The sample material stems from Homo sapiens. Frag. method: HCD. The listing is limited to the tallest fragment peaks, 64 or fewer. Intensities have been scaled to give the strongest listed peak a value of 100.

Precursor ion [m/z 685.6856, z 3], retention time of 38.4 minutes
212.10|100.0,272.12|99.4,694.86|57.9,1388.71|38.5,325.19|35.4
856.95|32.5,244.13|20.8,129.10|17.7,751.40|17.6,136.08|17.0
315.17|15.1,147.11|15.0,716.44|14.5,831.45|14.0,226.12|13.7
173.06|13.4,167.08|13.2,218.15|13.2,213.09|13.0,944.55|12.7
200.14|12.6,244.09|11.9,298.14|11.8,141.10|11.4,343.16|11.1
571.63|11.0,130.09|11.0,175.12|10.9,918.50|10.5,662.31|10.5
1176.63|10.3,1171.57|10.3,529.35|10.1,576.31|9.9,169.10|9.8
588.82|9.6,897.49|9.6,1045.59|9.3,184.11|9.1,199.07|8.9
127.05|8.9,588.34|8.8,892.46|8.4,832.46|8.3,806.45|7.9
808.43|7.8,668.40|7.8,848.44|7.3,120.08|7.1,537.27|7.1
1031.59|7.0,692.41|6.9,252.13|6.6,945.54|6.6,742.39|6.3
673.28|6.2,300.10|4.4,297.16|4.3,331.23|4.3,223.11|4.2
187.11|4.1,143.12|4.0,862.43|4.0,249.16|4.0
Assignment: GDVAPNLPDMTLDKEQIAK [99%]
Molecular formula: C88H147N23O31S; Precursor error: -0.2 ppm; Explained intensity: 72%; Bond coverage: 15 of 18; Organism: Homo sapiens; Measured neutral mass: 2054.035 Da; Order taken from the database: G1-D2, P8-D9, E15-Q16
Identified fragments: 147.11 -> y1 | 218.15 -> y2 | 331.23 -> y3 | 588.34 -> y5 | 716.44 -> y6 | 831.45 -> y7 | 944.55 -> y8 | 1045.59 -> y9 | 1176.63 -> y10 | 588.82 -> y10 2+ | 1388.71 -> y12 | 694.86 -> y12 2+ | 751.40 -> y13 2+ | 808.43 -> y14 2+ | 856.95 -> y15 2+ | 892.46 -> y16 2+ | 173.06 -> b2 | 272.12 -> b3 | 343.16 -> b4 | 129.10 -> y1-H2O | 130.09 -> y1-NH3 | 200.14 -> y2-H2O | 742.39 -> y13-H2O 2+ | 848.44 -> y15-NH3 2+ | 244.13 -> a3 | 315.17 -> a4 | 141.10 -> int. AP-CO | 169.10 -> int. AP | 184.11 -> int. PN-CO | 212.10 -> int. PN | 213.09 -> int. PD | 325.19 -> int. PNL | 537.27 -> int. PNLPD